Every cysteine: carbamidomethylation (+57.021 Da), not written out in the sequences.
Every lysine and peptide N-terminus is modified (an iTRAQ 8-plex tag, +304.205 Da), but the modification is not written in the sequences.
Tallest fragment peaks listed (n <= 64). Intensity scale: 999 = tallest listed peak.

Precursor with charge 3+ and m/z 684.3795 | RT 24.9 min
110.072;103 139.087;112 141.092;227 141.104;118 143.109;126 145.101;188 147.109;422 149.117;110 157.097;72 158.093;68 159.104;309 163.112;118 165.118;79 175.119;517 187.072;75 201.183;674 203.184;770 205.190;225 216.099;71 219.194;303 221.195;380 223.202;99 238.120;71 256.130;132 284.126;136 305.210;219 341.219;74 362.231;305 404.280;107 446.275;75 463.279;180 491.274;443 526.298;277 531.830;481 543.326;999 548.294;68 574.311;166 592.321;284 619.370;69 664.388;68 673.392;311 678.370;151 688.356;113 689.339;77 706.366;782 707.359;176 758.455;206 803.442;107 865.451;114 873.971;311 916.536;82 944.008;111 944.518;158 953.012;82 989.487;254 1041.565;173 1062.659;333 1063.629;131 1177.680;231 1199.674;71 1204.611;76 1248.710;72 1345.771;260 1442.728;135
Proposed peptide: GETNPADSKPGTIR (99%)
Mods: only the fixed ones | Chemical formula: C73[13C]14H147N25[15N]2O29 | Calculated mass: 2050.1268 Da | Precursor error: -5.0 ppm | Explained intensity: 55% | Bond coverage: 10 of 13 | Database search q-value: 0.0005 | Termini: one end was not made by the enzyme | Order taken from the database: S8-K9, G11-I13
Fragment ions:
- y1-NH3, 158.093
- y1, 175.119
- internal AD, 187.072
- internal TN, 216.099
- internal PGT-H2O, 238.120
- internal PGT, 256.130
- internal PAD, 284.126
- cleaved tag, 305.210
- b1, 362.231
- y4, 446.275
- a2, 463.279
- b2, 491.274
- y5-NH3, 526.298
- y7++, 531.830
- y5, 543.326
- b3-H2O, 574.311
- b3, 592.321
- y10-H2O++, 664.388
- y10++, 673.392
- parent-H2O+++, 678.370
- b4-H2O, 688.356
- b4-NH3, 689.339
- b4, 706.366
- b10++, 803.442
- b12-NH3++, 873.971
- b7, 989.487
- y7, 1062.659
- y8, 1177.680
- y9, 1248.710
- y10, 1345.771

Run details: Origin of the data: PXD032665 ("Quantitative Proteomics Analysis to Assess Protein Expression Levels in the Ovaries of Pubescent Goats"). Organism(s): Capra hircus. Experimental condition: strain: Anhui white goat; material: ovary; itraq mix: prepubertal and pubertal ovaries. The protease used was trypsin. The data come from Q Exactive HF.